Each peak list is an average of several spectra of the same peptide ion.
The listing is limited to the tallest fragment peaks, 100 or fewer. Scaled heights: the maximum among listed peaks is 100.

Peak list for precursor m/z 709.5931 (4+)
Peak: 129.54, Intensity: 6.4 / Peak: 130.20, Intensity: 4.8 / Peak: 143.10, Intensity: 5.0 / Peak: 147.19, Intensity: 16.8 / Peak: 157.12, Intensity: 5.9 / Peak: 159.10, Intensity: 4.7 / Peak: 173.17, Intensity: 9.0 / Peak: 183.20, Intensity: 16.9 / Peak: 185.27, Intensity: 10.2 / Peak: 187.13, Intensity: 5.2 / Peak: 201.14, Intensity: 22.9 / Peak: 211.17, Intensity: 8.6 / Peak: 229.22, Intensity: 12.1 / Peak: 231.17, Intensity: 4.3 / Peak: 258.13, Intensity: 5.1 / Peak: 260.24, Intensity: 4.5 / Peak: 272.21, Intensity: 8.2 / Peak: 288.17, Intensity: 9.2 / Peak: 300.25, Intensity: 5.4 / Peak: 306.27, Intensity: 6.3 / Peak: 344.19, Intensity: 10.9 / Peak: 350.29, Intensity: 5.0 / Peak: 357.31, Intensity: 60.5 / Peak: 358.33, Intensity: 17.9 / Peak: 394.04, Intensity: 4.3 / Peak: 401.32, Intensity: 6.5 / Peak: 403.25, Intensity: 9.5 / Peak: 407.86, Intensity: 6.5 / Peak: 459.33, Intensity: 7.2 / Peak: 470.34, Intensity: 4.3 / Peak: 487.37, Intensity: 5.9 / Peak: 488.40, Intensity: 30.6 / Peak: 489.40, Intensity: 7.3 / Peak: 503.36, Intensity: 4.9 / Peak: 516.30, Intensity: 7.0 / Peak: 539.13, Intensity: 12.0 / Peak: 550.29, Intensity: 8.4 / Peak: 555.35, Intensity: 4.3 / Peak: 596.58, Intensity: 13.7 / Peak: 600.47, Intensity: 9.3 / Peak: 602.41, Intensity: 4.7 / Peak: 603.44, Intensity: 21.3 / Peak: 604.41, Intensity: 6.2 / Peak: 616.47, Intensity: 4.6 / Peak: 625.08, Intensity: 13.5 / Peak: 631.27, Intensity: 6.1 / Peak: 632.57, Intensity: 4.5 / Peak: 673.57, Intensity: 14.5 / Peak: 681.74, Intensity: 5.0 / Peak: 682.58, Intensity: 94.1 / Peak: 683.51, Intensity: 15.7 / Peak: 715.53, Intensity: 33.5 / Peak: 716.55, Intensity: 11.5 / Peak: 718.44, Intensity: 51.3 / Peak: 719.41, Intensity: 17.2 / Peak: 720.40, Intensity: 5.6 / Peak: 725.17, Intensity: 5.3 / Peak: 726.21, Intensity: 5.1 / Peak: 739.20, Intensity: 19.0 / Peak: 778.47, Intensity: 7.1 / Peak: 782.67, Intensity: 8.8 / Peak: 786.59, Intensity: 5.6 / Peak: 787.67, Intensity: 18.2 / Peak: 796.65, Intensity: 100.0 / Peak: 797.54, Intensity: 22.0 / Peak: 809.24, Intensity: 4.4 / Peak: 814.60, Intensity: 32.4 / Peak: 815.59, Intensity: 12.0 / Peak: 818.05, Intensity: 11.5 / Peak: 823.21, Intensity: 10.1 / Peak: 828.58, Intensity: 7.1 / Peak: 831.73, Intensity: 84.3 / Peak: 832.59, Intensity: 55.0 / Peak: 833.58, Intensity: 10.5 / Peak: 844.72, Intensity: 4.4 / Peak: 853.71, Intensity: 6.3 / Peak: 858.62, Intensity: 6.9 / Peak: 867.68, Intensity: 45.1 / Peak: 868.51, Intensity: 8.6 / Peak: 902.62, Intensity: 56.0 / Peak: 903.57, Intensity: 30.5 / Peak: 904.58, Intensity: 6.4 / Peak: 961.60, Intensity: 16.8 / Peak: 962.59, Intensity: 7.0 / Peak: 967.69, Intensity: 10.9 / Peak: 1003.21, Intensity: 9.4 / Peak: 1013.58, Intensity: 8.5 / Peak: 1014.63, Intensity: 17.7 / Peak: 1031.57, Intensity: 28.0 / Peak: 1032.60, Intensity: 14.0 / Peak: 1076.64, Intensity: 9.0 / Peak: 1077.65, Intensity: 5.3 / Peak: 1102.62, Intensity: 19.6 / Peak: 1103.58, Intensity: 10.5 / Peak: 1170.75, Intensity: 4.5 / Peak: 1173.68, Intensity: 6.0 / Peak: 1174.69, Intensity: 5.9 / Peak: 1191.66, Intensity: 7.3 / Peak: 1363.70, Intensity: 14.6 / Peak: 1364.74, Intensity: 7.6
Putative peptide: VLHHLDVFDDGDLDAAAEALDDMPIK
How sure: 99%
Molecular formula: C124H191N31O43S | Theoretical neutral mass: 2834.3433 Da | Explained intensity: 69% | Backbone bonds with an ion: 22 of 25
Fragment matches:
- 130.20: y1-NH3
- 147.19: y1
- 185.27: a2
- 260.24: y2
- 350.29: b3
- 357.31: y3
- 407.86: b7++
- 459.33: a4
- 487.37: b4
- 488.40: y4
- 489.40: y4 13C
- 539.13: b9++
- 596.58: b10++
- 600.47: b5
- 603.44: y5
- 604.41: y5 13C
- 625.08: b11++
- 682.58: b12++
- 715.53: b6
- 716.55: b6 13C
- 718.44: y6
- 719.41: y6 13C
- 739.20: b13++
- 786.59: a7
- 787.67: b14-H2O++
- 796.65: b14++
- 814.60: b7
- 815.59: b7 13C
- 823.21: y16++ or b15-H2O++
- 831.73: b15++ or y7
- 867.68: b16++
- 902.62: y8
- 903.57: y8 13C
- 961.60: b8
- 962.59: b8 13C
- 967.69: b18++
- 1003.21: b19++
- 1013.58: y9-H2O
- 1014.63: y9-NH3
- 1031.57: y9
- 1032.60: y9 13C
- 1076.64: b9
- 1077.65: b9 13C
- 1102.62: y10
- 1103.58: y10 13C
- 1191.66: b10
- 1363.70: b12
- 1364.74: b12 13C

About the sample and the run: Species of origin: Zea mays. Precursor fragmentation: HCD. The fragment scans are low resolution (about ±0.5 m/z).